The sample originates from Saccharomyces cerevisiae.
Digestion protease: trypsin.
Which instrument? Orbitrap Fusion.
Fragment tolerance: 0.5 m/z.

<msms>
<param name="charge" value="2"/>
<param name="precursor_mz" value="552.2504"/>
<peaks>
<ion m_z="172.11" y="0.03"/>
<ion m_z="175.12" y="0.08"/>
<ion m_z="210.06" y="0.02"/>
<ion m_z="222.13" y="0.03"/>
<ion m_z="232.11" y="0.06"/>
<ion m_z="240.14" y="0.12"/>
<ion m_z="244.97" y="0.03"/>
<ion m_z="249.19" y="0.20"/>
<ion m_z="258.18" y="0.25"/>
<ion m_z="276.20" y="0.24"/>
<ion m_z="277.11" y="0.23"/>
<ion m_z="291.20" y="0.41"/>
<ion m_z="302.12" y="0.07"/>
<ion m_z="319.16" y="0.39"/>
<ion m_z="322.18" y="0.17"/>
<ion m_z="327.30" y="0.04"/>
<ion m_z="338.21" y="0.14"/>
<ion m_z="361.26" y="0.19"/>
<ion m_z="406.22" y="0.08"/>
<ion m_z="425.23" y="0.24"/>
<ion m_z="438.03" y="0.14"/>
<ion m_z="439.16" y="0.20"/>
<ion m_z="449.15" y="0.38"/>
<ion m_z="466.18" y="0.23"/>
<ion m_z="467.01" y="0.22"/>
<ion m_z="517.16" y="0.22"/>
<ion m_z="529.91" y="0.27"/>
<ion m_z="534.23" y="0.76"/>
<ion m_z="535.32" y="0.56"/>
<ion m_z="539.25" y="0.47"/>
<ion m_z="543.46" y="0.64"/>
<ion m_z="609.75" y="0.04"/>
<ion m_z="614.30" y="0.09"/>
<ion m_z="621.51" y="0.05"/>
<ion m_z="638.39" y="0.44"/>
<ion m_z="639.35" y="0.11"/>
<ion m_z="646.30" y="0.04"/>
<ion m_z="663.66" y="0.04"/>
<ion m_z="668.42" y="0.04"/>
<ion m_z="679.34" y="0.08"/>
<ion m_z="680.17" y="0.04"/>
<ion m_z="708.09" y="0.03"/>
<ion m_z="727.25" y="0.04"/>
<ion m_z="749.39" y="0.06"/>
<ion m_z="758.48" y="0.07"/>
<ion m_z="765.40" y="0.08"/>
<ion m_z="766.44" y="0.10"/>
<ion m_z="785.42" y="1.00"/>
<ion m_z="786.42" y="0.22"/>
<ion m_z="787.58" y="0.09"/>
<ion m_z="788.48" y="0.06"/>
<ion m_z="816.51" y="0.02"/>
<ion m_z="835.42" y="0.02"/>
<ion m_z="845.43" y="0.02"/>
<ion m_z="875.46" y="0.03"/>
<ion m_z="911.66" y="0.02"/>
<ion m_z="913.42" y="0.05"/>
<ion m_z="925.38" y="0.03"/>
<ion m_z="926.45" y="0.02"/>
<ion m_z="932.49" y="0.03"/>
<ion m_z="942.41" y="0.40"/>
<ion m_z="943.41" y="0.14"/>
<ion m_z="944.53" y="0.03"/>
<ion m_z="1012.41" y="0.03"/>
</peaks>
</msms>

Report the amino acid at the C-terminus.
Arginine, R.

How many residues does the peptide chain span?
It contains 8 residues.

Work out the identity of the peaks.
172.11 = b1 | 175.12 = y1 | 291.20 = a2 | 302.12 = b2-NH3 | 319.16 = b2 | 338.21 = y2 | 425.23 = y3 | 449.15 = b3-NH3 | 466.18 = b3 | 539.25 = y4 | 543.46 = prec-H2O^2 | 638.39 = y5 | 639.35 = y5 isotope | 679.34 = b5 | 680.17 = b5 isotope | 749.39 = b6-NH3 | 766.44 = b6 | 785.42 = y6 | 786.42 = y6 isotope | 932.49 = y7

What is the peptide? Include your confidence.
(cam)-NFM(ox)VNSYR, highly likely, 85%; alternatively anything else, less likely, 15%

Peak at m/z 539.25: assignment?
The peak at m/z 539.25 comes from y4, that is, the last 4 residues (NSYR), charge 1+.

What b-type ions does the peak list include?
b1, b2, b3, b5 and b6.

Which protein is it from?
SWI/SNF complex subunit SWI3 (SWI3, P32591), residues 348 to 355.